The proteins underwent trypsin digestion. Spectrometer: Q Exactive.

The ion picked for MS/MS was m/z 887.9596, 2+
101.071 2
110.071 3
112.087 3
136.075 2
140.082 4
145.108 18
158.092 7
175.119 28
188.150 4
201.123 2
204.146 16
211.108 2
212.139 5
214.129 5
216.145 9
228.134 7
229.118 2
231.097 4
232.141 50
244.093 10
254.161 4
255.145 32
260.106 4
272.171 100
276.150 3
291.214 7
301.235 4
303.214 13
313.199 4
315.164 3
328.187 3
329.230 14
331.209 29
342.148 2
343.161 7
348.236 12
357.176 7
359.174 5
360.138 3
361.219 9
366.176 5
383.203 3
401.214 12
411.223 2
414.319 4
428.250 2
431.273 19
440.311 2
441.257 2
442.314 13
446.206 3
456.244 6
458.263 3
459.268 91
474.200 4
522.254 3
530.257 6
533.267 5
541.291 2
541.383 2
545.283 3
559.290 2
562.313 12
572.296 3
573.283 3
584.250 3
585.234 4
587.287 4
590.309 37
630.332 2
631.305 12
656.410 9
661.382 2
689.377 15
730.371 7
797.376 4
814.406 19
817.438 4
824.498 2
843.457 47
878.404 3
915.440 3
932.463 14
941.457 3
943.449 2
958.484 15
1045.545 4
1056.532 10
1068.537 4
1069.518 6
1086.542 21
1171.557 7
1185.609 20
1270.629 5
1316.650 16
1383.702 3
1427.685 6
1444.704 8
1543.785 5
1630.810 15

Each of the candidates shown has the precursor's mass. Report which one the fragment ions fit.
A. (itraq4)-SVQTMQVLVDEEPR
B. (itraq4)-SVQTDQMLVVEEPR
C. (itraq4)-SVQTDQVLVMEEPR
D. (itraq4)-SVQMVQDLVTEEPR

The answer is D. Matched b and y ions stand at 10 for A, 10 for B, 10 for C and 21 for D.

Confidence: 99%
Fragment ions: y2 272.17; b3 459.27; b1 232.14; y7 843.46; b4 590.31; y2-NH3 255.15; b2 331.21; y1 175.12; y9 1086.54; y10 1185.61; a3 431.27; whole tag 145.11; y11 1316.65; a1 204.15; b5 689.38; y8 958.48; b7 932.46; a2 303.21; y5 631.31; a4 562.31; y3 401.21; QD internal 244.09; y12 1444.70; VQD internal 343.16; QDL internal 357.18; y6 730.37; VQ internal 228.13; y1-NH3 158.09; y4 530.26; VQDL internal 456.24; y9-NH3 1069.52; y12-NH3 1427.69; VQM internal 359.17; y13 1543.79; MVQD internal 474.20; y9-H2O 1068.54; b2-H2O 313.20; b6 817.44; TE internal 231.10; y2-H2O 254.16; b8 1045.55; QM internal 260.11; TEE internal 360.14; b7-NH3 915.44; b4-NH3 573.28; y3-H2O 383.20; DLV internal 328.19; y8-NH3 941.46; imm. R-NH3 112.09; b4-H2O 572.30; a5 661.38; imm. Q 101.07; VT internal 201.12; DL internal 229.12; b3-H2O 441.26